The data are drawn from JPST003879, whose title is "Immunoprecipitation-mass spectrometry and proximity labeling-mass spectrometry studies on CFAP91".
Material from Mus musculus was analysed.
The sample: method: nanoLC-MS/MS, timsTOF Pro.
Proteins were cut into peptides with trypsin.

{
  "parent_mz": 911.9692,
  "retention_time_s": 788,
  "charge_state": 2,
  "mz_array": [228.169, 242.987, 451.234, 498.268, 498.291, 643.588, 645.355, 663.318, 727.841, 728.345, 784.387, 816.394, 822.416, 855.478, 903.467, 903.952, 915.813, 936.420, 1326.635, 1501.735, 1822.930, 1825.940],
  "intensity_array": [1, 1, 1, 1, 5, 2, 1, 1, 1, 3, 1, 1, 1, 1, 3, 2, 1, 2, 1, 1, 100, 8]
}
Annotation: 451.23 = y3 | 936.42 = y7 | 663.32 = y10^2+ | 727.84 = y11^2+ | 784.39 = y12^2+ | 498.29 = b4 | 645.36 = b5 | 1501.74 = b12 | 816.39 = b13-NH3^2+ | 228.17 = a2 | 903.47 = precursor-NH3^2+ | 1822.93 = precursor
Best match: [Carbamidomethyl]-VVIEFNKDQLEEFR
ID confidence: low, 40%
Alternatives: -